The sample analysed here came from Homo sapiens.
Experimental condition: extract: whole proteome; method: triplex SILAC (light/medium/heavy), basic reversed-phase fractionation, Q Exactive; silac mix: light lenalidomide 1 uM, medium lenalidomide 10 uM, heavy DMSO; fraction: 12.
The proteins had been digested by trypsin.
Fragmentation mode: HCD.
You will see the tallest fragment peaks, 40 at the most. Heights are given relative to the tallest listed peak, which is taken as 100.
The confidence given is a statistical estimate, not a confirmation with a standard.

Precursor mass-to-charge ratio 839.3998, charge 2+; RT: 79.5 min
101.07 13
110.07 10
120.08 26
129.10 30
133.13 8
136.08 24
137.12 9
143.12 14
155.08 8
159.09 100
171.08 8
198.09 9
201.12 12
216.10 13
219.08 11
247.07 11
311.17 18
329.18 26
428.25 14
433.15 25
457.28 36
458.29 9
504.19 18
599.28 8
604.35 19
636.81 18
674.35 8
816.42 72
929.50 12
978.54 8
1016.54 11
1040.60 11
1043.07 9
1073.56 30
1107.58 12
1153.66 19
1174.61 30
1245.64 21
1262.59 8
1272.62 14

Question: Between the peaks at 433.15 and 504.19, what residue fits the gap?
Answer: For a gap of 71.04, the match is alanine (A), with residue mass 71.04.

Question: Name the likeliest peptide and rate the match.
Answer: DMWATGSLPDFPAAAK 0.99

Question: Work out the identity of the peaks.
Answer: 120.08 imm. F | 129.10 y1-18 | 159.09 imm. W | 201.12 y2-17 | 219.08 a2 | 247.07 b2 | 311.17 internal-PAAA | 433.15 b3 | 457.28 y5 | 504.19 b4 | 599.28 internal-PDFPAA | 604.35 y6 | 816.42 y8 | 929.50 y9 | 1016.54 y10 | 1073.56 y11 | 1174.61 y12 | 1245.64 y13

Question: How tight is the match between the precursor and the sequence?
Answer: Computed m/z 839.4007, giving -1.1 ppm error.

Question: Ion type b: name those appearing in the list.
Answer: b2, b3 and b4.

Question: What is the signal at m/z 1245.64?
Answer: The signal at m/z 1245.64 is annotated y13: the last 13 residues (ATGSLPDFPAAAK), charge 1+.

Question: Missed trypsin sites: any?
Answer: Missed cleavages: none.